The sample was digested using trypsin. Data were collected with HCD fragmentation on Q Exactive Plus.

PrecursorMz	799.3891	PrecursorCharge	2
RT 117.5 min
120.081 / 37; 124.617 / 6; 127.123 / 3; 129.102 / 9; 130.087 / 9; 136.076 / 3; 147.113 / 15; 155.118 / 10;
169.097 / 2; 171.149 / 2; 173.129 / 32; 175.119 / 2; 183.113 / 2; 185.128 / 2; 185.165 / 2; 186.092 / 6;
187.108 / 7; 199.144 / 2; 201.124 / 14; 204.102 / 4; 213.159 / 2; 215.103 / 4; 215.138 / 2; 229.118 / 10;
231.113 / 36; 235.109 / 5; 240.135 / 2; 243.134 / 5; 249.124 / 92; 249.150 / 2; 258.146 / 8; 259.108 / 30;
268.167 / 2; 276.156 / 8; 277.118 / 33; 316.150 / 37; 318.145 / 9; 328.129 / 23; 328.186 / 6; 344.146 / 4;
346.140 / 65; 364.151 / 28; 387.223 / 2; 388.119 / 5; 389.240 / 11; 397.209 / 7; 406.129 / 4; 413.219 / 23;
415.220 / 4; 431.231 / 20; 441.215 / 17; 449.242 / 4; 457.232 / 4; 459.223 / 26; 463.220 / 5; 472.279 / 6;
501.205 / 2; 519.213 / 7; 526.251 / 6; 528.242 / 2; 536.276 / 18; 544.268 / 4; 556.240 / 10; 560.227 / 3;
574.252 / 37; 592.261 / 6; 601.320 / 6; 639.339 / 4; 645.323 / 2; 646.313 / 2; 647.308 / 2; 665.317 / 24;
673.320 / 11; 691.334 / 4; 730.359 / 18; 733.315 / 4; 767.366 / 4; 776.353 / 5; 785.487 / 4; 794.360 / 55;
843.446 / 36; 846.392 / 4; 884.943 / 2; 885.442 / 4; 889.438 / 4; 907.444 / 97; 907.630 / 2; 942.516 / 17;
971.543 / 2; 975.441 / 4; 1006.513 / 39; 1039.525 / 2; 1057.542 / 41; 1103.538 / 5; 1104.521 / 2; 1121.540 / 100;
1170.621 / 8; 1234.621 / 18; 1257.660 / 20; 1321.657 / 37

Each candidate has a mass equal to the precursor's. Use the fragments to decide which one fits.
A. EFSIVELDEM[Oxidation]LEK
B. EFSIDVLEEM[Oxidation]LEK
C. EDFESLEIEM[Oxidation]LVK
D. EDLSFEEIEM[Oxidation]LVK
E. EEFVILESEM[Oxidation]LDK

Candidate B. Ion types: b and y; matched: 10 for A, 15 for B, 1 for C, 3 for D and 1 for E.

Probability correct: 99%
Fragment annotation: y9 (1121.540) | y7 (907.444) | a2 (249.124) | b3-H2O (346.140) | y6 (794.360) | y9-CH4SO (1057.542) | y8 (1006.513) | y11 (1321.657) | b5-H2O (574.252) | immonium F (120.081) | internal-SID (316.150) | y7-CH4SO (843.446) | b2 (277.118) | internal-SI-CO (173.129) | b2-H2O (259.108) | b3 (364.151) | b4-H2O (459.223) | y5 (665.317) | y11-CH4SO (1257.660) | y6-CH4SO (730.359) | y4 (536.276) | y10 (1234.621) | y8-CH4SO (942.516) | y1 (147.113) | internal-SI (201.124) | y3 (389.240) | b6-H2O (673.320) | internal-ID (229.118) | y1-NH3 (130.087) | y1-H2O (129.102) | y10-CH4SO (1170.621) | y2 (276.156) | y2-H2O (258.146) | internal-DV-CO (187.108) | internal-LEEM[Oxidation] (519.213) | internal-IDV (328.186) | y5-CH4SO (601.320) | b5 (592.261) | y4-CH4SO (472.279) | y9-H2O (1103.538) | internal-EEM[Oxidation]-H2O (388.119) | internal-LE (243.134) | y6-H2O (776.353) | internal-FSID (463.220) | internal-FS (235.109) | b6 (691.334) | internal-SIDV (415.220) | y7-H2O (889.438) | internal-DVLE (457.232) | internal-DV (215.103) | internal-EEM[Oxidation] (406.129) | internal-SI-H2O (183.113) | y9-NH3 (1104.521) | internal-VL (213.159) | y5-H2O (647.308) | internal-LE-CO (215.138) | internal-VL-CO (185.165)